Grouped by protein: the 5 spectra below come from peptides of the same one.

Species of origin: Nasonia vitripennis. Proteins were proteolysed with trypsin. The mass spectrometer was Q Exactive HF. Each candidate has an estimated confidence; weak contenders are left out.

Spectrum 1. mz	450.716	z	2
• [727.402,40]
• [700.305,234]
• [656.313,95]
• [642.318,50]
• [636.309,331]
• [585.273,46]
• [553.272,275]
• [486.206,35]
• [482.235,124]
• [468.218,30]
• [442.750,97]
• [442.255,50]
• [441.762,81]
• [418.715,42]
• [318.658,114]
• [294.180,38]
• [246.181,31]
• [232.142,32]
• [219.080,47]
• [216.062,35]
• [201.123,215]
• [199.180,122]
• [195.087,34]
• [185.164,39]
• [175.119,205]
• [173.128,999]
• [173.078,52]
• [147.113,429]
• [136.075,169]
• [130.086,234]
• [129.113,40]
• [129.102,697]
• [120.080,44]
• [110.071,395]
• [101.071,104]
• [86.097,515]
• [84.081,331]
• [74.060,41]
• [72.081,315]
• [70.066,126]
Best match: TVM(ox)ASYGR (99%)
Assignments:
immonium V: 72.081
a1: 74.060
immonium R: 129.113
immonium Y: 136.075
a2: 173.128
y1: 175.119
b2: 201.123
y2: 232.142
prec-CH4SO 2+: 418.715
y4: 482.235
y5: 553.272
y6-CH4SO: 636.309
y6: 700.305

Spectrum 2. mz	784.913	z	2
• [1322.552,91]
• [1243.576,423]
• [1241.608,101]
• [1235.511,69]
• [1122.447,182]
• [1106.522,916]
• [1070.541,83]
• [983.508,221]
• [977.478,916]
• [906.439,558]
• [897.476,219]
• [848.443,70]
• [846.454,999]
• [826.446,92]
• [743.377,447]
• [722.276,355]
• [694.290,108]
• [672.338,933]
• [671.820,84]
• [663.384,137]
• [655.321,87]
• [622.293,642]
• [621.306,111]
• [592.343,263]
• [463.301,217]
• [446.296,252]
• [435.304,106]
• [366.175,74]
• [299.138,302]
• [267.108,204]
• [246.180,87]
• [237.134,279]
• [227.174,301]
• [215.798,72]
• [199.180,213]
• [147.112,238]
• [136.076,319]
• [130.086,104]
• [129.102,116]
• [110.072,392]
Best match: IIVHEAYAPAQSNR (99%)
Assignments:
immonium H: 110.072
immonium Y: 136.076
a2: 199.180
b2: 227.174
int VH: 237.134
int HE: 267.108
int VHE: 366.175
a4: 435.304
b4: 463.301
b5: 592.343
y11 2+: 622.293
y6-NH3: 655.321
b6: 663.384
y12 2+: 671.820
y6: 672.338
y7: 743.377
b7: 826.446
b8: 897.476
y8: 906.439
y9: 977.478
y10: 1106.522
y11: 1243.576
Likely also present: YYGNSHPTSDLSVK (2+, m/z 784.37): y1 147.112, y2 246.180, y4 446.296, y8 846.454, y9 983.508, y10 1070.541, b10 1122.447, y12 1241.608, b12 1322.552

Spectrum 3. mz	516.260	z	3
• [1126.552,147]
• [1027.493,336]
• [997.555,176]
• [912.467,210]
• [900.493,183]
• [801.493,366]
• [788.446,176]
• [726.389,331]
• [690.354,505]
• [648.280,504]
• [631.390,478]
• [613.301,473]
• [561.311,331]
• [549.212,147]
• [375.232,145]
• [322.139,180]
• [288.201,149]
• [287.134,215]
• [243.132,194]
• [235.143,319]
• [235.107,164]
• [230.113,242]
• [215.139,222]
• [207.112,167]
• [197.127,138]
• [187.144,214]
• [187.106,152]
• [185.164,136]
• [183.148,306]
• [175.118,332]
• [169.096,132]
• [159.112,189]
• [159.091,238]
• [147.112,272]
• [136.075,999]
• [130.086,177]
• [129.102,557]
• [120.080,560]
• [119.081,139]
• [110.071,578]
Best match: VSAYVDWIAEHTR (99%)
Assignments:
immonium H: 110.071
immonium Y: 136.075
immonium W: 159.091
a2: 159.112
b2-H2O: 169.096
y1: 175.118
b2: 187.106
int SAY: 322.139
y5: 613.301
y6: 726.389
y7: 912.467
y8: 1027.493
y9: 1126.552

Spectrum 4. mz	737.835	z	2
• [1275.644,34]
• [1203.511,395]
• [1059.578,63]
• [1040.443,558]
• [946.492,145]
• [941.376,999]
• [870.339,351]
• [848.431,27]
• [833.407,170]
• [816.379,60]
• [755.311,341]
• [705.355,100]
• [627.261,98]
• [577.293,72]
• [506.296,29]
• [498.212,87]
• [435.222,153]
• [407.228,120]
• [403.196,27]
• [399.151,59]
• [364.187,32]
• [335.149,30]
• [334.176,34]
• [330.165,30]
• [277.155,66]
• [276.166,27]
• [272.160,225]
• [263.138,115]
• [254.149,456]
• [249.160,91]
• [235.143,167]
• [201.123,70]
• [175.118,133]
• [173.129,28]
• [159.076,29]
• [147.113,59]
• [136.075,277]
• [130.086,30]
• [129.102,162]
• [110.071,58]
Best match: ASIYVADQEYC(cam)R (99%)
Assignments:
immonium Y: 136.075
b2: 159.076
int SI-CO: 173.129
y1: 175.118
int SI: 201.123
int YV-CO: 235.143
int IY-CO: 249.160
b3-H2O: 254.149
int YV: 263.138
b3: 272.160
int IY: 277.155
int YVA: 334.176
y2: 335.149
int SIY: 364.187
a4: 407.228
b4: 435.222
y3: 498.212
y4: 627.261
y5: 755.311
y6: 870.339
y7: 941.376
y8: 1040.443
y9: 1203.511
Likely also present: EASELLQQSDVTR (2+, m/z 738.37): y2 276.166, y5 577.293, y6 705.355, y7 833.407, y8 946.492, y9 1059.578, y11 1275.644

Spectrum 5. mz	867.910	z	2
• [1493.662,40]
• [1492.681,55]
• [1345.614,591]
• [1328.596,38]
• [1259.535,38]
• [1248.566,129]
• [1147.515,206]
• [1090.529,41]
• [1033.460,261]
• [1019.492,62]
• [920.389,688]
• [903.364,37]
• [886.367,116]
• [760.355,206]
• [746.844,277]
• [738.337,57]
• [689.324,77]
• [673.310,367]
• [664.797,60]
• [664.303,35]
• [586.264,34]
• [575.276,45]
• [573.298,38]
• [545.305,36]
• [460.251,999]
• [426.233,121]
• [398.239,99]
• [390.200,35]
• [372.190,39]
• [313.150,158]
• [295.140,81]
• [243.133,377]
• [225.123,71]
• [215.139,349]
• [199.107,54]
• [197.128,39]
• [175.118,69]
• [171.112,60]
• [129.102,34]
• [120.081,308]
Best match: EIFPTNIC(cam)ANDPSTR (99%)
Assignments:
immonium F: 120.081
int PT-CO: 171.112
y1: 175.118
int PT: 199.107
a2: 215.139
b2-H2O: 225.123
b2: 243.133
int PTN-H2O: 295.140
int PTN: 313.150
b3-H2O: 372.190
b3: 390.200
int PTNI: 426.233
y4: 460.251
y5: 575.276
int PTNIC(cam): 586.264
y12-H2O 2+: 664.303
y12-NH3 2+: 664.797
y12 2+: 673.310
y6: 689.324
y13-NH3 2+: 738.337
y13 2+: 746.844
y7: 760.355
y8-NH3: 903.364
y8: 920.389
y9: 1033.460
y10: 1147.515
y11: 1248.566
y12-NH3: 1328.596
y12: 1345.614
y13: 1492.681

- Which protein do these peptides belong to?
  chymotrypsin (A0A7M7TDD7).

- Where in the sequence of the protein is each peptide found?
  IIVHEAYAPAQSNR (93-106), ASIYVADQEYCR (164-175), TVMASYGR (176-183), EIFPTNICANDPSTR (184-198), VSAYVDWIAEHTR (241-253).

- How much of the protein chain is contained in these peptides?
  25% of the protein: 62 of 253 residues.